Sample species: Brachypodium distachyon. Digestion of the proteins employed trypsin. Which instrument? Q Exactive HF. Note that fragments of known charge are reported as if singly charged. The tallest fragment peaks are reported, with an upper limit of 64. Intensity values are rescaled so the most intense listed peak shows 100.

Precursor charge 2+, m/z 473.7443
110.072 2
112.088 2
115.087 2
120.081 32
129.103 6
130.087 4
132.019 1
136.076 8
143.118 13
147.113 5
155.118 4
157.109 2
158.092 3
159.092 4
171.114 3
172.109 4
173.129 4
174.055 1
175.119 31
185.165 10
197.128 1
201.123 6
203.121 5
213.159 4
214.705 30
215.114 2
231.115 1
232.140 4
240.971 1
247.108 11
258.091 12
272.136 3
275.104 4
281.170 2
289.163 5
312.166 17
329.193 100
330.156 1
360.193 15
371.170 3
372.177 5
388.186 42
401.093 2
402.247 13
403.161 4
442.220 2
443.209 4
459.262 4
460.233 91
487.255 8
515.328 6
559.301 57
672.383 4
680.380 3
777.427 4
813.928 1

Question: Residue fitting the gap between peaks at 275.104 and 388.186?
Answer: Difference 113.082, in line with leucine or isoleucine (L/I) (residue mass 113.084).

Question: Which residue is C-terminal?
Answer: It is arginine (R).

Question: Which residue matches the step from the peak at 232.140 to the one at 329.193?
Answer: Between the peaks lies a gap of 97.053, matching proline (P), for which the residue mass is 97.053.

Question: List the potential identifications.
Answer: {"[Gln->pyro-Glu]-QYIVMPGR": "99%"}

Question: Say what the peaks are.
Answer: 329.193 -> y3, 460.233 -> y4, 559.301 -> y5, 388.186 -> b3, 175.119 -> y1, 312.166 -> y3-17, 360.193 -> a3, 247.108 -> a2, 185.165 -> int(IV-28), 487.255 -> b4, 136.076 -> immonium Y, 203.121 -> int(VM-28), 232.140 -> y2, 672.383 -> y6, 459.262 -> a4, 275.104 -> b2, 213.159 -> int(IV), 443.209 -> y4-17, 158.092 -> y1-17, 157.109 -> y1-18, 215.114 -> y2-17, 112.088 -> immonium R-17, 442.220 -> y4-18, 231.115 -> int(VM)

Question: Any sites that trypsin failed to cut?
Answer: None present.

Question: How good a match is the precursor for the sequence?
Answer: Since the calculated m/z is 473.7444, the error works out to -0.2 ppm.